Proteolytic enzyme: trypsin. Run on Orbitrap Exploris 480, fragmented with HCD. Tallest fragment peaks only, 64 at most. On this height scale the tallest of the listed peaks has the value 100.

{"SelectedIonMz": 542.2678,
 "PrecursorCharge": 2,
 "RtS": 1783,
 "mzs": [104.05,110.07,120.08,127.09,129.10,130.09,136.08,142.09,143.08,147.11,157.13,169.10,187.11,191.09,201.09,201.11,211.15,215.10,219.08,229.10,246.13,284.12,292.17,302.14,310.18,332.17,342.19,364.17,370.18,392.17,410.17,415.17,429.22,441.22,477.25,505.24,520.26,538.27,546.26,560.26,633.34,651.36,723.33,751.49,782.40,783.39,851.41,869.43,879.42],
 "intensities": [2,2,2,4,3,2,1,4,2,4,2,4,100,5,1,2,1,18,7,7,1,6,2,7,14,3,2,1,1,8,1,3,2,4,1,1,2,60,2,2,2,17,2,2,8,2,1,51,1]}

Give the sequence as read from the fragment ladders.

The 2+ precursor ion, m/z 542.2678, has neutral mass 1082.521 Da.

y ladder, read from the C-terminal end, beginning with water plus a proton (19.018):
y1 147.11: +128.09 = K
y2 310.18: +163.07 = Y
y3 441.22: +131.04 = M
y4 538.27: +97.05 = P
y5 651.36: +113.09 = L/I
y6 782.40: +131.04 = M
y7 869.43: +87.03 = S
Delta mass, final y ion to intact peptide (MH+): 214.10 = possibly D + V

With a proton (1.007) as the starting point, the b ladder from the N-terminus reads:
b2 215.10: +214.09 = possibly D + V
b3 302.14: +87.04 = S
b5 546.26: +244.12 = possibly F + P, or L/I + M

Reading, N- to C-terminus: (214.09 Da)SMLPMYK (unresolved stretches are given as masses). I and L are not distinguished.

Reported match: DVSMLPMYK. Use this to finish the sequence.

214.09: DV, 214.095 by calculation
The whole peptide comes to 1082.514 Da, against 1082.521 measured.

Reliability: firm
Fragment matches:
m/z 147.11: y1
m/z 310.18: y2
m/z 441.22: y3
m/z 538.27: y4
m/z 651.36: y5
m/z 782.40: y6
m/z 869.43: y7
m/z 215.10: b2
m/z 302.14: b3
m/z 546.26: b5
m/z 129.10: y1-H2O
m/z 130.09: y1-NH3
m/z 292.17: y2-H2O
m/z 520.26: y4-H2O
m/z 851.41: y7-H2O
m/z 284.12: b3-H2O
m/z 415.17: b4-H2O
m/z 187.11: a2
m/z 191.09: internal-SM-CO
m/z 201.11: internal-PM-CO
m/z 211.15: internal-LP
m/z 219.08: internal-SM
m/z 229.10: internal-PM
m/z 332.17: internal-SML
m/z 342.19: internal-MLP
m/z 392.17: internal-PMY
m/z 104.05: imm(M)
m/z 136.08: imm(Y)